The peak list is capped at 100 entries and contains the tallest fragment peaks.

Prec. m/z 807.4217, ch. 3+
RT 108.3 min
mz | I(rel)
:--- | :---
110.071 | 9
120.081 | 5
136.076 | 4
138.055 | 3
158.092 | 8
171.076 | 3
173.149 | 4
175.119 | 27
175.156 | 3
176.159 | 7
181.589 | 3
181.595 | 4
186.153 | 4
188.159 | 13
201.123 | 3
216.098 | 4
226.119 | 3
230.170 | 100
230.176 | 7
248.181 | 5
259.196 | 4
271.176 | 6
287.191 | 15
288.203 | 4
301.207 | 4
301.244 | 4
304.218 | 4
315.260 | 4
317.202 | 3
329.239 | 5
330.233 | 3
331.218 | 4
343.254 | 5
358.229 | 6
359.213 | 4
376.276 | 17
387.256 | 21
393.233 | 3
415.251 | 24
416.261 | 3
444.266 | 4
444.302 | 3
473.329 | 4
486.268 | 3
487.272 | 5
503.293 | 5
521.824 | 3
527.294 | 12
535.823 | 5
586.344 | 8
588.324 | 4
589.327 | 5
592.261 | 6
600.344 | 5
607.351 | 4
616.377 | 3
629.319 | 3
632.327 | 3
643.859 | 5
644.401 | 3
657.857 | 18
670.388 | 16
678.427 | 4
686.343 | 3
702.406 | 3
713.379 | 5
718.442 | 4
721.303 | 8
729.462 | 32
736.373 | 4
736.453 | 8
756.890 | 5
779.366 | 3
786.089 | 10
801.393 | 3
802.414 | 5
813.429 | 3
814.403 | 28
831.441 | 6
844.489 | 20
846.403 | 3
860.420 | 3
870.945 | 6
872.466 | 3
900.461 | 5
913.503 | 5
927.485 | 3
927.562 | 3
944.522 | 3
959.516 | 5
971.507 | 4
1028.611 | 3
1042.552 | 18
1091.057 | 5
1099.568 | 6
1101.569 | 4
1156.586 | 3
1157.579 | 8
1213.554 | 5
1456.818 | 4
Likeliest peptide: [TMT6plex]-GQPSNK[TMT6plex]EDM[Oxidation]DDLLSQLR (firm)
Formula: C95[13C]8H172N26[15N]2O36S | Monoisotopic mass: 2419.2419 Da | Mass error: +0.6 ppm | Matched intensity: 48% | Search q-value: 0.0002 | Observed mass: 2419.243 Da | Stretches of unproven order: P3-N5
Labelled peaks: 175.119 y(1) +R | 288.203 y(2) +L | 416.261 y(3) +Q | 503.293 y(4) +S | 616.377 y(5) +L | 729.462 y(6) +L | 844.489 y(7) +D | 959.516 y(8) +D | 287.191 b(1) +[TMT6plex]-G | 415.251 b(2) +Q | 713.379 b(5) +PSN | 535.823 b(6)^2+ +K[TMT6plex] | 600.344 b(7)^2+ +E | 657.857 b(8)^2+ +D | 846.403 b(11)^2+ +M[Oxidation]DD | 158.092 y(1)-17 | 271.176 y(2)-17 | 486.268 y(4)-17 | 1042.552 y(9)-64 | 1157.579 y(10)-64 | 259.196 a(1) | 387.256 a(2) | 786.089 parent-64^3+ | 900.461 internal PSNK[TMT6plex]ED | 230.170 cleaved tag

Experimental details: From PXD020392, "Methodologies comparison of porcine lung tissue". Sampled organism(s): Sus scrofa domesticus. The study compares lung proteomes of control pigs and pigs that breathed hydrogen sulfide, using this as a test case for MS2, SPS-MS3 and real-time-search MS3 acquisition of TMT-labelled peptides. All conditions are pooled in one TMT 11-plex, so each run holds a mix of control and H2S samples and differs only in acquisition method. Conditions of this sample: material: lung tissue; tmt mix: control and hydrogen sulfide inhalation lung samples; fraction: fraction 4. For digestion, trypsin was used. How were the spectra acquired? On Orbitrap Fusion Lumos, using HCD.